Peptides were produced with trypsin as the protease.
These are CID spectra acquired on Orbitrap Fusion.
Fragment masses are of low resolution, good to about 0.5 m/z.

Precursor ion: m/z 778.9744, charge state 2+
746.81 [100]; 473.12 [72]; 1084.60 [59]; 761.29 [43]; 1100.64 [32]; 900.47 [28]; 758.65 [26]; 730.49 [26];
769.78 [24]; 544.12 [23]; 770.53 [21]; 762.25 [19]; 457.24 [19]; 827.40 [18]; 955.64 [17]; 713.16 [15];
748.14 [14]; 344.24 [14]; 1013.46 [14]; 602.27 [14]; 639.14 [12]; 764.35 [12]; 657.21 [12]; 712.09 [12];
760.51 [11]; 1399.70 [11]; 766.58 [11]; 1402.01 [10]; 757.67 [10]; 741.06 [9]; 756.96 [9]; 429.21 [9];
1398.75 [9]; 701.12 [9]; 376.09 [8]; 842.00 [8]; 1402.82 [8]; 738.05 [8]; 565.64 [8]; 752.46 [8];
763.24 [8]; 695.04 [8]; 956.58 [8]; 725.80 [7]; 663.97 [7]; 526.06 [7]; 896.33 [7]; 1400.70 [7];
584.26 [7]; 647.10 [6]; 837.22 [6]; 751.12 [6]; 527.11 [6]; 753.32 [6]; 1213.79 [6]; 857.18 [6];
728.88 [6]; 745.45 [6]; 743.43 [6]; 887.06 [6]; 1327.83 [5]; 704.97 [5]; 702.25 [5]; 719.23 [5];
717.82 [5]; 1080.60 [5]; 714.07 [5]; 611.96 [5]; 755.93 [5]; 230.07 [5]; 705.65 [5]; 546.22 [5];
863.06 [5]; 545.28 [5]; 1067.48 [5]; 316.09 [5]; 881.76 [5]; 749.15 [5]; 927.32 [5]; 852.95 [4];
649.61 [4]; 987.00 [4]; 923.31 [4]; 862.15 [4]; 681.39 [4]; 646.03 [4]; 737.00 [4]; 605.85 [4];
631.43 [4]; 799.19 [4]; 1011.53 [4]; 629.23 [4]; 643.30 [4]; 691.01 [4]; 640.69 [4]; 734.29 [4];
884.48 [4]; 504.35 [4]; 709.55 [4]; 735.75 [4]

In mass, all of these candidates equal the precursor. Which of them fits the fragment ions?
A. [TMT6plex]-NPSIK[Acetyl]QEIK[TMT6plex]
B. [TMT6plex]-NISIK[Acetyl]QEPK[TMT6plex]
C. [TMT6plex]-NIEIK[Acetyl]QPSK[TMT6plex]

Answer: B ([TMT6plex]-NISIK[Acetyl]QEPK[TMT6plex]). How many b and y ions does each candidate match? 4 for A, 15 for B and 5 for C.

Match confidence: confident
Identified fragments:
473.12: y2
1084.60: b7
1100.64: y7
900.47: y5
730.49: y4
769.78: p-H2O++
544.12: b3
457.24: b2
827.40: b5
955.64: b6
344.24: b1
1013.46: y6
602.27: y3
657.21: b4
429.21: a2
376.09: y1
956.58: b6 iso1
584.26: y3-H2O
1213.79: y8
545.28: b3 iso1
1067.48: b7-NH3
316.09: a1